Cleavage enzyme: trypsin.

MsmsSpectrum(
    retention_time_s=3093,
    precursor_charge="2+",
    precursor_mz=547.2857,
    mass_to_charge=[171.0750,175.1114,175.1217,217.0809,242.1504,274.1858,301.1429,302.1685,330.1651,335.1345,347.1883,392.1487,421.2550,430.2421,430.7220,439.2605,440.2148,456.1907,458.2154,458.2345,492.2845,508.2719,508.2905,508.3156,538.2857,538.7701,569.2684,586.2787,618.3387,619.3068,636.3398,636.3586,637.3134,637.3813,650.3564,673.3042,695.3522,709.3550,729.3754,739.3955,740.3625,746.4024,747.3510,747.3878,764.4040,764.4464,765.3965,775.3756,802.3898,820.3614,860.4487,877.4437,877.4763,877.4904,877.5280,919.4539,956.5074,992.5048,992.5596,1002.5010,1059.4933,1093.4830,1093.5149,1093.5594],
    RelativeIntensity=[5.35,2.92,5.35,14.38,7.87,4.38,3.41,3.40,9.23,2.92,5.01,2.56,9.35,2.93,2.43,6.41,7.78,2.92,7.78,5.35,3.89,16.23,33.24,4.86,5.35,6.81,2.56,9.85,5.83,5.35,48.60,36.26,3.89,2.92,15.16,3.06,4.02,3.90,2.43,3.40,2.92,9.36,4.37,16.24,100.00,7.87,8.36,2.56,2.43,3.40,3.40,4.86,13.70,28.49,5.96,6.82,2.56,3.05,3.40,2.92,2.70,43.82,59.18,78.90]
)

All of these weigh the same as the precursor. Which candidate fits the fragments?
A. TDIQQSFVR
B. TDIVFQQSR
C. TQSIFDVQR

(A)
b and y ions that find a matching peak: 14 for A, 7 for B and 3 for C.

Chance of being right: 0.99
Interpreted peaks:
175.1217 y1+
274.1858 y2+
421.2550 y3+
508.2905 y4+
636.3398 y5+
764.4040 y6+
877.4904 y7+
992.5048 y8+
217.0809 b2+
330.1651 b3+
458.2154 b4+
586.2787 b5+
673.3042 b6+
919.4539 b8+
618.3387 y5-H2O+
746.4024 y6-H2O+
747.3878 y6-NH3+
860.4487 y7-NH3+
430.2421 y7-H2O++
440.2148 b4-H2O+
302.1685 a3+
538.2857 precursor-H2O++
538.7701 precursor-NH3++
1093.5594 precursor+
242.1504 int IQ